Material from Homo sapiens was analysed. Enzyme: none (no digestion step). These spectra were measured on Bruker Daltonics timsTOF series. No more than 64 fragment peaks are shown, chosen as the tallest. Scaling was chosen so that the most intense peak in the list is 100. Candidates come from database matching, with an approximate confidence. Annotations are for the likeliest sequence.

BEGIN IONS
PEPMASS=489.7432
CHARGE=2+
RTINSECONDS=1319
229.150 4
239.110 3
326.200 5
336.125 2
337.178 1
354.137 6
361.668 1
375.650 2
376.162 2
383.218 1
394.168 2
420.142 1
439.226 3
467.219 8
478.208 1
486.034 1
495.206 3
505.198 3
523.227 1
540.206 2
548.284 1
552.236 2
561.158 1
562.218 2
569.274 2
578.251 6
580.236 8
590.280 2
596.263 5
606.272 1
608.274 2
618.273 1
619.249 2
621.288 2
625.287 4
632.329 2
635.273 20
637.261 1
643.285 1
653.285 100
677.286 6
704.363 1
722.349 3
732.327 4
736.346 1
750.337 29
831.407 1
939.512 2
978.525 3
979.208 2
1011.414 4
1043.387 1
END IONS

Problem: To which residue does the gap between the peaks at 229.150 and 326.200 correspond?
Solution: The observed gap, 97.050, agrees with the residue mass of proline (P), 97.053.

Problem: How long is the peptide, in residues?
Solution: Residue count: 9.

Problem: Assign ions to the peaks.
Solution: 229.150: y2 | 239.110: b2 | 326.200: y3 | 336.125: b3-H2O | 354.137: b3 | 383.218: y4 | 439.226: y8++ | 467.219: b4 | 578.251: b5-H2O | 596.263: b5 | 625.287: a6 | 635.273: b6-H2O | 653.285: b6 | 722.349: y7-H2O | 732.327: b7-H2O | 750.337: b7

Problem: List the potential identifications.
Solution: THDLEGPPL (0.99)